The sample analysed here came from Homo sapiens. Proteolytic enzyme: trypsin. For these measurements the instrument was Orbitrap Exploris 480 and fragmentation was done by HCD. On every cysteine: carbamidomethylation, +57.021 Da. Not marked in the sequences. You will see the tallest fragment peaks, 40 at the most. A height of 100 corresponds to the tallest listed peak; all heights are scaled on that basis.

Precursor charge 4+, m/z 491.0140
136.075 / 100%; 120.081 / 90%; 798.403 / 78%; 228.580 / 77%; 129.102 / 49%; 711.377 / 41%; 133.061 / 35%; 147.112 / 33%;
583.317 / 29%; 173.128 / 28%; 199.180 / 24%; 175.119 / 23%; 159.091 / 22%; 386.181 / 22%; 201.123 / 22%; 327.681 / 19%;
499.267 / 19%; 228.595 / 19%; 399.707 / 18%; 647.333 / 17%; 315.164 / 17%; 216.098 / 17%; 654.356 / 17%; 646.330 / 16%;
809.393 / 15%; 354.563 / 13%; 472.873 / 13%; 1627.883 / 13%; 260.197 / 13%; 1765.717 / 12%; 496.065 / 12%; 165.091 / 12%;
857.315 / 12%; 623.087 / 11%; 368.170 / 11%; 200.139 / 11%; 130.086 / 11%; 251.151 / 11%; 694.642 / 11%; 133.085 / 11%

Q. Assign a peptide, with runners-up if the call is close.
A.
- TFHIFYQLLSGAGEHLK (0.99)

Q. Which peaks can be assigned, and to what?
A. y1 147.112, y2 260.197, y5 583.317, y6 654.356, y6++ 327.681, y7 711.377, y8 798.403, y8++ 399.707, b3 386.181, b4 499.267, b5 646.330, b6 809.393, y1-H2O 129.102, y1-NH3 130.086, b3-H2O 368.170, int LS-CO 173.128, int LS 201.123, int SGA 216.098, int HI 251.151, imm F 120.081, imm Y 136.075

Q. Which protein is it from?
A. Myosin-10 (MYH10, P35580), residues 280 to 296.

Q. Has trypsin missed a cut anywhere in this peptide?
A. Missed cleavages: none.

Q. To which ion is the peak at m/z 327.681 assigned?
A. The signal at m/z 327.681 corresponds to y6++, namely the last 6 residues (AGEHLK), charge 2+.